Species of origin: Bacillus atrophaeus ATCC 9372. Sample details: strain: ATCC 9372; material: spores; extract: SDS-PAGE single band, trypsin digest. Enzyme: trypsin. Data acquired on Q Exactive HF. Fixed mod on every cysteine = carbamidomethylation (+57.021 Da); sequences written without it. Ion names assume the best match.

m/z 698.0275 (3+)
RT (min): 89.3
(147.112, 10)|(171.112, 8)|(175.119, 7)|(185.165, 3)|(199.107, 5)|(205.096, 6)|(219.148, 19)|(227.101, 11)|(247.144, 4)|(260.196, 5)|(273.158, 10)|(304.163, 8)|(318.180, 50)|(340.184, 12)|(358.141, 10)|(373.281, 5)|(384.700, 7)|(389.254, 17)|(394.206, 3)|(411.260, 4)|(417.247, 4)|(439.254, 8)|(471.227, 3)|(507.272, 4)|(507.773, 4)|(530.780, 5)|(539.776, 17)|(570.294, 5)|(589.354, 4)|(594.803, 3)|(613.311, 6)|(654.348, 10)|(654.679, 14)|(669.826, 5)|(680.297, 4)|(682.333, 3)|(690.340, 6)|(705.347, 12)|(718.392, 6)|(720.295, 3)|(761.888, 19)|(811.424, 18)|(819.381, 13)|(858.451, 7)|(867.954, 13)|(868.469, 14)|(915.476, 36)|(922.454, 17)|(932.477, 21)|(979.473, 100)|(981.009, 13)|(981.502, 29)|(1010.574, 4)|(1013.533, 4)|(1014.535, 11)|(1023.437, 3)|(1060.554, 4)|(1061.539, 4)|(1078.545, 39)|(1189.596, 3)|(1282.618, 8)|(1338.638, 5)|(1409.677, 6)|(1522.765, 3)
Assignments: {"y1": 175.12, "y2": 304.16, "int PEL": 340.18, "b3": 358.14, "int PELV": 439.25, "b4": 471.23, "y8²⁺": 530.78, "b5": 570.29, "y10²⁺": 669.83, "y5": 690.34, "y11²⁺": 705.35, "y12²⁺": 761.89, "y13²⁺": 811.42, "y6": 819.38, "y14²⁺": 867.95, "y7": 932.48, "y16²⁺": 981.01, "y8": 1060.55, "y10": 1338.64, "y11": 1409.68, "y12": 1522.77}
Top hit: MPELVIAYDKLEEEKER - firm, 99%
Elemental formula: C92H150N22O31S | Calculated monoisotopic mass: 2091.0558 Da | Neutral mass: 2091.061 Da